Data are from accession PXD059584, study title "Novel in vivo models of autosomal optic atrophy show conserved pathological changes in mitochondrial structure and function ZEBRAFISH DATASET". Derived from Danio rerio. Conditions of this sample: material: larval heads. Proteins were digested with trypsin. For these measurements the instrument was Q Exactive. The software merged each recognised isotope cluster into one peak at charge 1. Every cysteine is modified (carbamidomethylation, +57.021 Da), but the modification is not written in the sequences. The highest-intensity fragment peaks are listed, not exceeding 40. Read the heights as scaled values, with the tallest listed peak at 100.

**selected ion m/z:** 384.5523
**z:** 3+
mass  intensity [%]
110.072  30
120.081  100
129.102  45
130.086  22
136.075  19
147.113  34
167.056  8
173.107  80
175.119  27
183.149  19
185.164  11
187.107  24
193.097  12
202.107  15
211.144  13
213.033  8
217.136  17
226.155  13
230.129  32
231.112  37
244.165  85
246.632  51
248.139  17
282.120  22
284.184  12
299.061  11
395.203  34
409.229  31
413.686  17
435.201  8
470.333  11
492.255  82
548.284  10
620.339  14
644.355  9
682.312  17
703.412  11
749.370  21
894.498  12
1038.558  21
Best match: LGSHITGEIPK - 99%
Molecular formula: C51H86N14O16
Calculated mass: 1150.6346 Da
Cleavages seen: 6 of 10
Taxon: Danio rerio
Measured neutral mass: 1150.635 Da
Order not shown by the fragments: G2-S3, T6-I9
Peak identities: 110.072 is immonium H | 129.102 is y1-H2O | 130.086 is y1-NH3 | 147.113 is y1 | 226.155 is y2-H2O | 244.165 is y2 | 282.120 is internal GSH | 395.203 is b4 | 644.355 is y6 | 894.498 is y8 | 1038.558 is y10